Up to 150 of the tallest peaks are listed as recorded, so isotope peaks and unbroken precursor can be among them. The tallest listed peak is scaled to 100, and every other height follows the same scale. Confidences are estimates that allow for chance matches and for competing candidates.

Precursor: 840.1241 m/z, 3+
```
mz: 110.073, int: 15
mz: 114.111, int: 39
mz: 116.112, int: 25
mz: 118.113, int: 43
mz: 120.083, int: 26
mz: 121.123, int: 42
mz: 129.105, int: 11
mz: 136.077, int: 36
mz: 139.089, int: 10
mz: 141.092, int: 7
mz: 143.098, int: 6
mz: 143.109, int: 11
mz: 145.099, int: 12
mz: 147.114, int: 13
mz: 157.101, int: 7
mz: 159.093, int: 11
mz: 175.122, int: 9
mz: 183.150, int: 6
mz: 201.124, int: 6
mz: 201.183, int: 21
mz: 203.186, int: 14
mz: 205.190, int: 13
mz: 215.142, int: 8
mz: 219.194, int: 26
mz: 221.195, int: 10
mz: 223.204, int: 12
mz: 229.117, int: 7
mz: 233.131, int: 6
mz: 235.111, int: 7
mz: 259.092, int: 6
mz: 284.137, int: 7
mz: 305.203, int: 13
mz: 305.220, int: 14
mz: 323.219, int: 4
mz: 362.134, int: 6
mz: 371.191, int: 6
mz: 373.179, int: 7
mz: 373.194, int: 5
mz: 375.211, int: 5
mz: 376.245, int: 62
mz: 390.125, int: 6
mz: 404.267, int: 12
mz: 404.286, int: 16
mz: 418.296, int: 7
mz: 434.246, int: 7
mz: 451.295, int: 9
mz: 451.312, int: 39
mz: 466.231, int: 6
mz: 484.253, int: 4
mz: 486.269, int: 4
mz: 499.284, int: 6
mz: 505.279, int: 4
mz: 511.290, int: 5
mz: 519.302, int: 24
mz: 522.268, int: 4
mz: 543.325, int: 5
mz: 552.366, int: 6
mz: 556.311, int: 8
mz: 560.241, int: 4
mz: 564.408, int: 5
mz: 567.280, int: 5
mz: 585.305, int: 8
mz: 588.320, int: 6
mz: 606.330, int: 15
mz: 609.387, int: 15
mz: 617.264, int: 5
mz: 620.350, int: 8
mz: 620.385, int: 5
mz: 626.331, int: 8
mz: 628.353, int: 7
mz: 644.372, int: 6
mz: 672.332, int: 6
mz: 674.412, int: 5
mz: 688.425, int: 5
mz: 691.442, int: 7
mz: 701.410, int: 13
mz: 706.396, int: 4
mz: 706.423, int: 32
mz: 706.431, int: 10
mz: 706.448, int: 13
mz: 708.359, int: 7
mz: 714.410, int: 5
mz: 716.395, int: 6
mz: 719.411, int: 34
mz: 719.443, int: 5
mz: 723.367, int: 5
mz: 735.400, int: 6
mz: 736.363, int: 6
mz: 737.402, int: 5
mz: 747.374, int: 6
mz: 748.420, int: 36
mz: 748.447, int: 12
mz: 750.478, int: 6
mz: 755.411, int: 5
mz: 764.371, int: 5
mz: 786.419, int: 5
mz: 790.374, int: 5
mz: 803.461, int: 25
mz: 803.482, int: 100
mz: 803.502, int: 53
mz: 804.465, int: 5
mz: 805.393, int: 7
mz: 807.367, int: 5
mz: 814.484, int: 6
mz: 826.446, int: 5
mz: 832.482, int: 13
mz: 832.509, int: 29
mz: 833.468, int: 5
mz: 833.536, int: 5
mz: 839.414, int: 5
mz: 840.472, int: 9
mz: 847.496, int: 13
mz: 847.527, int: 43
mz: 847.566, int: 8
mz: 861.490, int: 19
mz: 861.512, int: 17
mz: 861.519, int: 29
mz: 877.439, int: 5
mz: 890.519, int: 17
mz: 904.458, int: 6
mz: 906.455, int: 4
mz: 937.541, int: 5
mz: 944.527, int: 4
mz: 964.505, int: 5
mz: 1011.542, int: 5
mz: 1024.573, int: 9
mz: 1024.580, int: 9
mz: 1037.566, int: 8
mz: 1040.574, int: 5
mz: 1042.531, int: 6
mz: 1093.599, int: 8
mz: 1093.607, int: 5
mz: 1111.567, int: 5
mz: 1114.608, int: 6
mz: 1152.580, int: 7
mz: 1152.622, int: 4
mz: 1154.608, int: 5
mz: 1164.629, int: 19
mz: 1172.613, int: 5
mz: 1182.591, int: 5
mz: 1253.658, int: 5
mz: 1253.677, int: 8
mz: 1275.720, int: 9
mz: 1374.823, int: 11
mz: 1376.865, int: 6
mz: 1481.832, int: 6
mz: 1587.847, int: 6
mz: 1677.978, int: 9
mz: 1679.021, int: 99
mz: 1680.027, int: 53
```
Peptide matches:
1) [iTRAQ8plex]-APFQLYSAALDFSPPGTK[iTRAQ8plex], 0.99
Elemental formula: C104[13C]14H180N26[15N]2O32
Theoretical neutral mass: 2517.3729 Da
Precursor error: -8.9 ppm
Explained intensity: 28%
Bonds covered: 13 of 17
Fragment annotation: reporter ion = 114.111; reporter ion = 116.112; reporter ion = 118.113; reporter ion = 121.123; imm(Y) = 136.077; internal-AALD = 371.191; b1 = 376.245; y1 = 451.312; internal-PFQL = 486.269; y7^2+ = 519.302; y2 = 552.366; y3 = 609.387; y4-H2O = 688.425; y4 = 706.448; internal-PFQLYS = 736.363; b4 = 748.420; y5 = 803.502; b5 = 861.512; y6 = 890.519; b6 = 1024.580; b7-H2O = 1093.599; y8 = 1152.622; b8-H2O = 1164.629; b9 = 1253.677

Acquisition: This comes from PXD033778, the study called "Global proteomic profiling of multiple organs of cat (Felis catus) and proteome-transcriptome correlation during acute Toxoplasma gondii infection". The material is from Felis catus. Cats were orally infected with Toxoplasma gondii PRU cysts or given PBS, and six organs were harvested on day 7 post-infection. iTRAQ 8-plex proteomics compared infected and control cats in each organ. The sample: time: 7 days post-infection. Proteolysis: trypsin. The instrument was TripleTOF 5600.